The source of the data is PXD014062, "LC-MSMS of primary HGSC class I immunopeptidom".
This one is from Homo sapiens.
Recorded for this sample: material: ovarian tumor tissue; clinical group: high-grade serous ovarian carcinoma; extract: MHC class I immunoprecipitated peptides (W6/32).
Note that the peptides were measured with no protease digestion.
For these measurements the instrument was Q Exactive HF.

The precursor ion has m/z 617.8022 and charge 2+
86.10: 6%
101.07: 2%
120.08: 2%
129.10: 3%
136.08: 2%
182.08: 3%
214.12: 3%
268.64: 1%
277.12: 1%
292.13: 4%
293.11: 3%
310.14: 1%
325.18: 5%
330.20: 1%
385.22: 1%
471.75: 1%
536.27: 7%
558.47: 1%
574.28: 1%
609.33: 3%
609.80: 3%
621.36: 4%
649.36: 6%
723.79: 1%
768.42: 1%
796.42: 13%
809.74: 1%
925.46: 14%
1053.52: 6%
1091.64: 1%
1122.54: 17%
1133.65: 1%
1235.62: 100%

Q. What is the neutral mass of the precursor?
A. It is 1233.590 Da, since (m/z − 1.00728) × 2 gives that value.

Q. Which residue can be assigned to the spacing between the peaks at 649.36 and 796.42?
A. That is a gap of 147.06, so it matches phenylalanine (F) (residue mass 147.07).

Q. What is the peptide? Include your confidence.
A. RQNHLFEQY [firm]

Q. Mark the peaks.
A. {"y1 +Y": 182.08, "y2 +Q": 310.14, "b4": 536.27, "b4(2+)": 268.64, "b5 +L": 649.36, "b5(2+)": 325.18, "b6 +F": 796.42, "b7 +E": 925.46, "b8 +Q": 1053.52, "y2-H2O": 292.13, "y2-NH3": 293.11, "a5": 621.36, "a6": 768.42, "immonium L/I": 86.10, "immonium Q": 101.07, "immonium F": 120.08, "immonium Y": 136.08}

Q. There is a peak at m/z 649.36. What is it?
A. The identity of the m/z 649.36 peak is b5: the first 5 residues (RQNHL), charge 1+.